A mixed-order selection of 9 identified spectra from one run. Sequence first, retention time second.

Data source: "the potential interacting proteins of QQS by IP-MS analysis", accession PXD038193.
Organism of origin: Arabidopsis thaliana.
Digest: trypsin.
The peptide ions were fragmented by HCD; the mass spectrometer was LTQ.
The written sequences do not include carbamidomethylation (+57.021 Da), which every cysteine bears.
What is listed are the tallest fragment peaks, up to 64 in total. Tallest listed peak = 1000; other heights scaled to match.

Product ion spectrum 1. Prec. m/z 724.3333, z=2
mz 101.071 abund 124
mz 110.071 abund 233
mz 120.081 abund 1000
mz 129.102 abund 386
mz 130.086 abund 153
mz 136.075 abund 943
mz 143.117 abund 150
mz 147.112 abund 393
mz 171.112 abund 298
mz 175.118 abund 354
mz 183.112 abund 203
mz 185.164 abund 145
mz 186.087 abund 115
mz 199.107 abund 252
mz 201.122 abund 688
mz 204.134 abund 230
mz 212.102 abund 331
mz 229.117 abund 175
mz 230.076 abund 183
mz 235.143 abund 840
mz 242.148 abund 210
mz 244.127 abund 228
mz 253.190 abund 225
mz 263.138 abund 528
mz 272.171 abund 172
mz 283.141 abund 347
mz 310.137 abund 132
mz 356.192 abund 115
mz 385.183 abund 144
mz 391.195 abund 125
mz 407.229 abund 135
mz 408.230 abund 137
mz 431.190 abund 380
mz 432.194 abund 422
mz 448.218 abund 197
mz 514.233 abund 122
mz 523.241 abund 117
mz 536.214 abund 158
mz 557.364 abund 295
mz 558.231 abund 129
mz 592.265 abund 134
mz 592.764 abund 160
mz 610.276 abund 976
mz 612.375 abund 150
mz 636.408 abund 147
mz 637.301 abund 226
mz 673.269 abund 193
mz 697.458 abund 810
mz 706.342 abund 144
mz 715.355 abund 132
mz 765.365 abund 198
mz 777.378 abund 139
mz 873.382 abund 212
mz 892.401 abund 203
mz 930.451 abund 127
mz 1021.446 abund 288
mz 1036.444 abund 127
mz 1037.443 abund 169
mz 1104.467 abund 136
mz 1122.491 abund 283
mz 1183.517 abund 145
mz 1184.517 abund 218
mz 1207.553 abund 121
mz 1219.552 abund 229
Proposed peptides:
- EVPTEDGMELAEK	0.99
Fragment matches: y1-H2O at 129.102; y1-NH3 at 130.086; y1 at 147.112; a2 at 201.122; b2 at 229.117; internal GMEL at 431.190; y11^2+ at 610.276; y7 at 777.378; y8 at 892.401; y9 at 1021.446; y10 at 1122.491; y11 at 1219.552
Elution time: 24.3 minutes

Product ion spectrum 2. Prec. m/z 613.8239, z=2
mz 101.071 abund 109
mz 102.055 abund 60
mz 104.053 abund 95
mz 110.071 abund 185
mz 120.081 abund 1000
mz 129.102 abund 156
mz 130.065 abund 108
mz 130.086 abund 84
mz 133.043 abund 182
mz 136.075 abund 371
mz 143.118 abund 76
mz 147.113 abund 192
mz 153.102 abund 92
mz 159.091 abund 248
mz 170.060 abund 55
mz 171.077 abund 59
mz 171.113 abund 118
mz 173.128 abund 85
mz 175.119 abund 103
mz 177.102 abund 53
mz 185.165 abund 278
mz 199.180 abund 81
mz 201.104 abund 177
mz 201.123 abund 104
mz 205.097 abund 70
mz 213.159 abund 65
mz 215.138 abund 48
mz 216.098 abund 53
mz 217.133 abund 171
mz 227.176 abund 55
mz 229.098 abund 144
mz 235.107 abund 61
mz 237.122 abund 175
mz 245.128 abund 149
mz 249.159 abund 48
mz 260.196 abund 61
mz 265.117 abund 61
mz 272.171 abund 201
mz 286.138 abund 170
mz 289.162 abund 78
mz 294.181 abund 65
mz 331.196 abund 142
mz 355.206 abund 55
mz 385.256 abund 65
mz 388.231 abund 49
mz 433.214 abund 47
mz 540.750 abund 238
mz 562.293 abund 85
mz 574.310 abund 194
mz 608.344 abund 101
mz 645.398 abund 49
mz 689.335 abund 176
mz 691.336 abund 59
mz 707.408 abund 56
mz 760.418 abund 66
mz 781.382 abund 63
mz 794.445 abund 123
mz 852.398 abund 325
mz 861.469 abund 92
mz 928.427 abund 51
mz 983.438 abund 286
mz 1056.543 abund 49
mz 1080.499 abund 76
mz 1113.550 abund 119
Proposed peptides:
- IGDFSVSQVFK	0.99
Fragment matches: immonium Q at 101.071; immonium F at 120.081; y1-H2O at 129.102; y1-NH3 at 130.086; a2 at 143.118; y1 at 147.113; b2-H2O at 153.102; b2 at 171.113; b3 at 286.138; y2 at 294.181; b4 at 433.214; y5 at 608.344; y6 at 707.408; y7 at 794.445; y9 at 1056.543; y10 at 1113.550
Likely co-fragmented peptide: FPMYDWVGGR (2+), giving y1 at 175.119; b2 at 245.128; y3 at 289.162; y4 at 388.231; y5 at 574.310; y6 at 689.335; y7 at 852.398; y8 at 983.438; y9 at 1080.499
Elution time: 45.1 minutes

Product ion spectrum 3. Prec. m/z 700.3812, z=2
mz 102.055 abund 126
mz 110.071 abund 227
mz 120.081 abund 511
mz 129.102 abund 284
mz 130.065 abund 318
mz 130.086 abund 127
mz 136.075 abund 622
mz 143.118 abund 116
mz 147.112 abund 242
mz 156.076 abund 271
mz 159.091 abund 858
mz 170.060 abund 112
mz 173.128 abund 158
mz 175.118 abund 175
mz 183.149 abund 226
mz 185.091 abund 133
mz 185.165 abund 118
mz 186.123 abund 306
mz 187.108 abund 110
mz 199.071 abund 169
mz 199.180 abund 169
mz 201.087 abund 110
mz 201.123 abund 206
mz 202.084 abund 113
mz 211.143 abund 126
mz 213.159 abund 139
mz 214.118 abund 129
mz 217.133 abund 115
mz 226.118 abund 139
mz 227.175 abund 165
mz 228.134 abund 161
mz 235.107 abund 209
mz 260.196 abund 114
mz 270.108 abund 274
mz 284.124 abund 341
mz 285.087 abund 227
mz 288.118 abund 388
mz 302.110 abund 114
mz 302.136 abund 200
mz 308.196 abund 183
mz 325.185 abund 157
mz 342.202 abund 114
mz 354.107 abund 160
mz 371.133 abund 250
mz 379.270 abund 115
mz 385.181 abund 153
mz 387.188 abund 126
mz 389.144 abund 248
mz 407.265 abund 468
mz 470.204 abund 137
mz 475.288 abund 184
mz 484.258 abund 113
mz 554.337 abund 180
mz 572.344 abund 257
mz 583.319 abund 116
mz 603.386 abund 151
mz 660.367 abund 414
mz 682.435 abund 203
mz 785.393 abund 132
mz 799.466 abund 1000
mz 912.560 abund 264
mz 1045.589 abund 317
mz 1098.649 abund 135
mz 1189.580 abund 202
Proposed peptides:
- WDSVLPQVSQLK	0.99
Fragment matches: y1-H2O at 129.102; y1-NH3 at 130.086; y1 at 147.112; immonium W at 159.091; y2 at 260.196; internal DSV-H2O at 284.124; b2 at 302.110; internal DSV at 302.136; internal PQV at 325.185; b3-H2O at 371.133; b3 at 389.144; b4-H2O at 470.204; y4 at 475.288; y7 at 799.466; y10 at 1098.649
Elution time: 44.6 minutes

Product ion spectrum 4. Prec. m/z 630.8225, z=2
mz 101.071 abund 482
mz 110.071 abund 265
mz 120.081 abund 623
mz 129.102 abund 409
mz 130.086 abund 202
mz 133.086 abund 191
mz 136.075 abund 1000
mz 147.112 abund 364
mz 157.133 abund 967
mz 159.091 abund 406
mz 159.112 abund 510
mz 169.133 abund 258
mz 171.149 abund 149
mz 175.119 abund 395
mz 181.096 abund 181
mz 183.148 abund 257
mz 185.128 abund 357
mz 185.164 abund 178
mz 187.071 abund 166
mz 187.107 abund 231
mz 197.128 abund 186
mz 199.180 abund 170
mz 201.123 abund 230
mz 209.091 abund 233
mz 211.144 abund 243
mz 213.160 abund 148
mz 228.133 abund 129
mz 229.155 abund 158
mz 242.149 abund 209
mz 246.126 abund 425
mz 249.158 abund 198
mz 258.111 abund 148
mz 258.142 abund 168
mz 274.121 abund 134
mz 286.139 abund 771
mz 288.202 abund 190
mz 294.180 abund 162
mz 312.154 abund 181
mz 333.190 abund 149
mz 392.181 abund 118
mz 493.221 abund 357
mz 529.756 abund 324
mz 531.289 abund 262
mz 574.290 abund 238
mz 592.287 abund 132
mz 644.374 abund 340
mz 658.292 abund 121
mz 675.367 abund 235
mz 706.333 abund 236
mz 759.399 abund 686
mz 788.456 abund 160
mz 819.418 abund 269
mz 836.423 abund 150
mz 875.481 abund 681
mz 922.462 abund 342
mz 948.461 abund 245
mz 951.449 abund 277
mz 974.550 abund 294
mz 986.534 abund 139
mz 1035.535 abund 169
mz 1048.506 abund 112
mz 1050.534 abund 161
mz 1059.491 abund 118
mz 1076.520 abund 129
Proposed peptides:
- ALQELNVCWK	0.99
Fragment matches: immonium Q at 101.071; y1-H2O at 129.102; y1-NH3 at 130.086; y1 at 147.112; a2 at 157.133; immonium W at 159.091; b2 at 185.128; y2 at 333.190; y3 at 493.221; y8-H2O^2+ at 529.756; y4 at 592.287; y5 at 706.333; y6 at 819.418; y7 at 948.461; y8-NH3 at 1059.491; y8 at 1076.520
Likely co-fragmented peptide: ADVVSITNALEK (2+), giving b2 at 187.071; b3 at 286.139; y6 at 675.367; y8 at 875.481; y9 at 974.550
Elution time: 37.2 minutes

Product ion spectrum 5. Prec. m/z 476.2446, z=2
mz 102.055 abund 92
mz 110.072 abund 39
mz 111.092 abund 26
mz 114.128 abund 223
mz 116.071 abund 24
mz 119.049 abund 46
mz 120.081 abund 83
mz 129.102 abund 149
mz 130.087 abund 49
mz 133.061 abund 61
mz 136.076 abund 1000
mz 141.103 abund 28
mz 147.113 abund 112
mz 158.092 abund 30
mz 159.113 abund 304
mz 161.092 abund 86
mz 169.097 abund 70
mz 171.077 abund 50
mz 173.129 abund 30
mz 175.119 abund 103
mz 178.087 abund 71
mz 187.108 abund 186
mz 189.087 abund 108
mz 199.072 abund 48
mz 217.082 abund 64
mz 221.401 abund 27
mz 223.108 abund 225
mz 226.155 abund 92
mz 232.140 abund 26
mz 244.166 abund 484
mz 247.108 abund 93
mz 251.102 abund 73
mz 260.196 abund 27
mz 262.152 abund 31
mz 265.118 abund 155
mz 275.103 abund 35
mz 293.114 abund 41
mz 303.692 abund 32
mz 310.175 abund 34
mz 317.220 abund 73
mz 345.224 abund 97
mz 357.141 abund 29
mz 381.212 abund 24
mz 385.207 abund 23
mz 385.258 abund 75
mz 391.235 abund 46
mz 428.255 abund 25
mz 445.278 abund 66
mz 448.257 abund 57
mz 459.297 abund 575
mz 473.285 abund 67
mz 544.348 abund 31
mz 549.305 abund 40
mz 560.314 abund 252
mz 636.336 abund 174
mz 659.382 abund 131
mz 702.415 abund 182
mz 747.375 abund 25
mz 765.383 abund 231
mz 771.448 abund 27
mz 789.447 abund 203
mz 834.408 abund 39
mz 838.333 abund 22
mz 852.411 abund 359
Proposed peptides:
- VSESTGFPK	0.99
Fragment matches: immonium E at 102.055; immonium F at 120.081; y1-H2O at 129.102; y1-NH3 at 130.087; y1 at 147.113; a2 at 159.113; b2-H2O at 169.097; b2 at 187.108; y2-H2O at 226.155; y2 at 244.166; y3 at 391.235; y4 at 448.257; y5 at 549.305; y6 at 636.336; y7-H2O at 747.375; y7 at 765.383; y8-H2O at 834.408; y8 at 852.411
Elution time: 13.1 minutes

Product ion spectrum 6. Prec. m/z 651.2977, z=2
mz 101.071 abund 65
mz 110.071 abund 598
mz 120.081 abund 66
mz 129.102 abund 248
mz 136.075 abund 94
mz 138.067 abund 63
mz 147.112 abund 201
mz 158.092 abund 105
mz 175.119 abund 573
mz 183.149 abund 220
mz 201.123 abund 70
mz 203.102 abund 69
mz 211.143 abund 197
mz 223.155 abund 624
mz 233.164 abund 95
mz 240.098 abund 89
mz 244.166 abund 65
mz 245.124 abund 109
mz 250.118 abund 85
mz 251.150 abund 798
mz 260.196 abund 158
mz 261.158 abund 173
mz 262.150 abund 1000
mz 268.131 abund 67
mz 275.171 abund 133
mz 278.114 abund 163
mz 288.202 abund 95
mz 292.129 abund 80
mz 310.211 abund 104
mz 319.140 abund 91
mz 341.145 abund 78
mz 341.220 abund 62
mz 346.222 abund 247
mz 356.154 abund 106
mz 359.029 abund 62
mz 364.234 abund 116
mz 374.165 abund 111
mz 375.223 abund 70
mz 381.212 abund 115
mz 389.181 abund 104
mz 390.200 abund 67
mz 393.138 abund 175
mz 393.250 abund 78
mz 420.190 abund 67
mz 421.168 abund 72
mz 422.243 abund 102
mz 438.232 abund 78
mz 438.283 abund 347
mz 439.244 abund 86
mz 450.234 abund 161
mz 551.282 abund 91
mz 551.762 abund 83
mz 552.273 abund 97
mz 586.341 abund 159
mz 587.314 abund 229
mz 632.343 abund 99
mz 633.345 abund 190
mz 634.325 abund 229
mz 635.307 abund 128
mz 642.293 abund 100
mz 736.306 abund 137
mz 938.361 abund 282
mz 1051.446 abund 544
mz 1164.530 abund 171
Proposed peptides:
- HLISDQCTGDR	0.99
Fragment matches: immonium Q at 101.071; immonium H at 110.071; y1-NH3 at 158.092; y1 at 175.119; a2 at 223.155; b2 at 251.150; b3-H2O at 346.222; b3 at 364.234; precursor-H2O^2+ at 642.293; y6 at 736.306; y8 at 938.361; y9 at 1051.446; y10 at 1164.530
Elution time: 8.6 minutes

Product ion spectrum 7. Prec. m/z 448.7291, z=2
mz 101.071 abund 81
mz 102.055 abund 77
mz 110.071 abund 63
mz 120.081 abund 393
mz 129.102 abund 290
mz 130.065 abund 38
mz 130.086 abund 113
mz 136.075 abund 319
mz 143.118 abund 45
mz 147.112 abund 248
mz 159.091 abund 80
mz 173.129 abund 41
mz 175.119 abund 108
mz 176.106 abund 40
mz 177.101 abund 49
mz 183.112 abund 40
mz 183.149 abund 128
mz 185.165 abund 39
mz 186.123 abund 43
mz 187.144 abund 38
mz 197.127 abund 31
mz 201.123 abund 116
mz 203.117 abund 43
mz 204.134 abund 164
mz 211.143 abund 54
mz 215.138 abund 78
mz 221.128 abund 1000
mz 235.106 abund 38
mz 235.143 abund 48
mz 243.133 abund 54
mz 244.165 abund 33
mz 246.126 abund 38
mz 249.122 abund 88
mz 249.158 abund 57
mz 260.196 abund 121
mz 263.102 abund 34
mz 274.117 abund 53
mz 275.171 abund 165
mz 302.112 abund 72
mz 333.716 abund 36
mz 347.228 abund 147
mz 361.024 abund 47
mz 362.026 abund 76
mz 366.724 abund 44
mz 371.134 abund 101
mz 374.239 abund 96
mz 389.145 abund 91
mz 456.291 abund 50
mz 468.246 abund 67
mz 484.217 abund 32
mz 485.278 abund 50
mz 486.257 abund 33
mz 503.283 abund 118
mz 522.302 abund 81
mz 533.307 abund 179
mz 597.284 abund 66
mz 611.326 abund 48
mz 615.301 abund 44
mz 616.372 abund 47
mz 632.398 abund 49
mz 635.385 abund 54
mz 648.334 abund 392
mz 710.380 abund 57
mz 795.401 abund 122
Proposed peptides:
- TFDWSLK	0.99
Fragment matches: immonium F at 120.081; y1-H2O at 129.102; y1-NH3 at 130.086; y1 at 147.112; immonium W at 159.091; internal SL-CO at 173.129; internal SL-H2O at 183.112; internal SL at 201.123; a2 at 221.128; internal FD-CO at 235.106; b2 at 249.122; y2 at 260.196; internal FD at 263.102; internal WS at 274.117; internal DW at 302.112; y3 at 347.228; internal DWS-H2O at 371.134; internal DWS at 389.145; y4 at 533.307; y5 at 648.334; y6 at 795.401
Elution time: 36.7 minutes

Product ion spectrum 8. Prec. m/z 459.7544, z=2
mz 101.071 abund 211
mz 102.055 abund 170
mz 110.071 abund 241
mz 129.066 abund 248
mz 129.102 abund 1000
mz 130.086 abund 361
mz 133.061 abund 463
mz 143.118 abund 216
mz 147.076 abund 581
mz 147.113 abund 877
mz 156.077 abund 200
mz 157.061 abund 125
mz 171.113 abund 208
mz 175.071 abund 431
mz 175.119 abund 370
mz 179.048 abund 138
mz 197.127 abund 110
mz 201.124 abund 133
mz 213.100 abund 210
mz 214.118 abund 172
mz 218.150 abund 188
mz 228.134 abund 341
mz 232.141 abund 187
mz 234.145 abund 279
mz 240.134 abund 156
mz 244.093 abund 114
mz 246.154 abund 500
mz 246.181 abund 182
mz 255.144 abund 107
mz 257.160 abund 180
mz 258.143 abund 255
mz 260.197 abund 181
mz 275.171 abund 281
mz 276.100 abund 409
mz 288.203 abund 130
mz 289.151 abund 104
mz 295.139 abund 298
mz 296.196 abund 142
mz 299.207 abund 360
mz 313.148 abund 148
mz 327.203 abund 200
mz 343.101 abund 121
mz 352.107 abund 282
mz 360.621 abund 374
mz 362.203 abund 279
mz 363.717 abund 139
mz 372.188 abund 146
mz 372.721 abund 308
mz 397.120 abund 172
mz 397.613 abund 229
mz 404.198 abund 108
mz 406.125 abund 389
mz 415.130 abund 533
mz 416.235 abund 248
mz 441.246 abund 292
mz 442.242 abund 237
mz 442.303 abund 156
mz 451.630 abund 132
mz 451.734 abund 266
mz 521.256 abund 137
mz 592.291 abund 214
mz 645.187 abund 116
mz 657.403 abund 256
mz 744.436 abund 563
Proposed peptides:
- SSSGLRPSK	0.99
Fragment matches: y1-H2O at 129.102; y1-NH3 at 130.086; a2 at 147.076; y1 at 147.113; b2-H2O at 157.061; b2 at 175.071; y2 at 234.145; internal SGL-H2O at 240.134; b3-H2O at 244.093; internal SGL at 258.143; y7-H2O^2+ at 363.717; y7^2+ at 372.721; y8^2+ at 416.235; y6 at 657.403; y7 at 744.436
Elution time: 0.6 minutes

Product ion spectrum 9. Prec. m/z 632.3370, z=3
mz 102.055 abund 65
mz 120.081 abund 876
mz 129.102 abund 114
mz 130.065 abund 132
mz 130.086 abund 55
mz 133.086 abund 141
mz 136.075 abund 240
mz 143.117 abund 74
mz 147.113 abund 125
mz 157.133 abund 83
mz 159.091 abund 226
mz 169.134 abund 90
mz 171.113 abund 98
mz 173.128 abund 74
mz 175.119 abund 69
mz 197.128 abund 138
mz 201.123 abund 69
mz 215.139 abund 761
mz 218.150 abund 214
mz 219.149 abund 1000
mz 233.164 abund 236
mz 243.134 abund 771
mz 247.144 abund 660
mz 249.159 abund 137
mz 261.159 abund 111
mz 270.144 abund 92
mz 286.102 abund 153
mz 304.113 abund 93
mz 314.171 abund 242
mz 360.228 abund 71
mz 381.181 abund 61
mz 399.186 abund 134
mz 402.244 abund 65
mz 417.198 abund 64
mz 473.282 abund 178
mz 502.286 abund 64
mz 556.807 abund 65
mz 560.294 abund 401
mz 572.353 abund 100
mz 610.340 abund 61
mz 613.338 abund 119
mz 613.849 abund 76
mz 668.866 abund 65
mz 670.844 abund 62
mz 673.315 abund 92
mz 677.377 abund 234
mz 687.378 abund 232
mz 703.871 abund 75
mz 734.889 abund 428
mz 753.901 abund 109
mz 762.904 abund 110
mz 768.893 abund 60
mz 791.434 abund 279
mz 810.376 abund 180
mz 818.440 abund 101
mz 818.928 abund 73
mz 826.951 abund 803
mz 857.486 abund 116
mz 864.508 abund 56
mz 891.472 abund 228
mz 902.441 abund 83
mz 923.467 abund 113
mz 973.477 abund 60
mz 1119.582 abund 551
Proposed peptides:
- VFLESSLPVIHYYEAK	0.99
Fragment matches: immonium E at 102.055; immonium F at 120.081; y1-H2O at 129.102; y1-NH3 at 130.086; immonium Y at 136.075; y1 at 147.113; y2-NH3 at 201.123; y2 at 218.150; a2 at 219.149; b2 at 247.144; internal ESS-H2O at 286.102; internal ESS at 304.113; b3 at 360.228; internal LESS at 417.198; y9^2+ at 560.294; y5 at 673.315; y12^2+ at 703.871; y6 at 810.376; y7 at 923.467; y9 at 1119.582
Elution time: 49.9 minutes